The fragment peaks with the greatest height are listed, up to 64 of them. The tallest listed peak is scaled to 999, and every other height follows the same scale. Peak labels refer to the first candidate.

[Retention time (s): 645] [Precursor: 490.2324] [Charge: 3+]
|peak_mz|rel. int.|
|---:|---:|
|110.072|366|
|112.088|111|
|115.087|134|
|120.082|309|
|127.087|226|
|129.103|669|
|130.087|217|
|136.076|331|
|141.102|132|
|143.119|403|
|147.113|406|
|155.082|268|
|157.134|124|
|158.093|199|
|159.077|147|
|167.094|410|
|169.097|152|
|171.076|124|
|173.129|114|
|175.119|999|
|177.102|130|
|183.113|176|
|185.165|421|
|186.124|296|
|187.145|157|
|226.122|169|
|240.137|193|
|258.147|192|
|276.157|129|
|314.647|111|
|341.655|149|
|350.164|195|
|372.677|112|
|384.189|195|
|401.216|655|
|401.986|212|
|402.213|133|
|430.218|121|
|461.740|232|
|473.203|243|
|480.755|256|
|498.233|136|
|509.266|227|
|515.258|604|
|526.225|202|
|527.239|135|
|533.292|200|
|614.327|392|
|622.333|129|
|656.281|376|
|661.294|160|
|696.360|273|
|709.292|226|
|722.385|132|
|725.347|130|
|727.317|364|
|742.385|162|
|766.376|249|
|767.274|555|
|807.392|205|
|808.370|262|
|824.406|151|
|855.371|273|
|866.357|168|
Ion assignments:
m/z 175.119: y1+ +R
m/z 401.216: y3+ +PE
m/z 515.258: y4+ +N
m/z 614.327: y5+ +V
m/z 742.385: y6+ +Q
m/z 527.239: b4+
m/z 656.281: b5+ +E
m/z 727.317: b6+ +A
m/z 855.371: b7+ +Q
m/z 158.093: y1-NH3+
m/z 384.189: y3-NH3+
m/z 498.233: y4-NH3+
m/z 110.072: Imm-H
m/z 112.088: Imm-R-NH3
m/z 120.082: Imm-F
Match: (+57.02)-AFHNEAQVNPER
Certainty: uncertain, 40%
Also possible: AFH(+57.02)NEAQVNPER [outside chance, 30%]
Positional isomers that this scan does not fully resolve.
Measured neutral mass: 1467.675 Da

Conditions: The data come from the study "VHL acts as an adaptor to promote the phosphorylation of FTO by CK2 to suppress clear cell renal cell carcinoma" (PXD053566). Organism(s): Homo sapiens. Protein digestion was performed with trypsin. Note that the data were acquired on Q Exactive HF with HCD fragmentation.